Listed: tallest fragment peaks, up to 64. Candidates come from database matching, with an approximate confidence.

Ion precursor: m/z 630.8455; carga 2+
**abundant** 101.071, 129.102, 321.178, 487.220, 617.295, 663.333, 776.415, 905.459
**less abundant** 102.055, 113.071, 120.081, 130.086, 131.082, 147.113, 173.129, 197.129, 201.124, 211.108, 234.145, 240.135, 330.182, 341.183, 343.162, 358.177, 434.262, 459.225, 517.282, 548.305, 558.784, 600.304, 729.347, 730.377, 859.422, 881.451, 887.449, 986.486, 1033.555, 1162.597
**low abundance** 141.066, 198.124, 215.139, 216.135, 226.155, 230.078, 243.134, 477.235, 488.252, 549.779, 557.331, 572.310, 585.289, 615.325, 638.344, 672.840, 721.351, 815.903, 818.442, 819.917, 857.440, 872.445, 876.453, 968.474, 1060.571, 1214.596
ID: INKEN[+0.9840]LSDKAK
Conf.: 0.70
Also possible: IKNEN[+0.9840]LSDKAK [0.05]
Two adjacent residues could be the other way round.
Precursor neutral mass: 1259.676 Da
Annotation for the leading candidate:
| m/z | ion |
|---|---|
| 147.113 | y1 |
| 548.305 | y5 |
| 776.415 | y7 |
| 905.459 | y8 |
| 1033.555 | y9 |
| 517.282 | y9 2+ |
| 600.304 | b5 |
| 129.102 | y1-H2O |
| 130.086 | y1-NH3 |
| 201.124 | y2-NH3 |
| 887.449 | y8-H2O |
| 211.108 | b2-NH3 |
| 572.310 | a5 |
| 487.220 | internal NKEN[+0.9840] |
| 102.055 | imm E |

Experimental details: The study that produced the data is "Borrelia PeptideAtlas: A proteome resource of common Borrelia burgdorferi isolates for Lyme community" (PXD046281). Organism(s): Borreliella burgdorferi. The sample: run type: fraction series; strain: B31-5A4; extract: total proteome, high pH reversed-phase fractionation; fraction: fraction 1.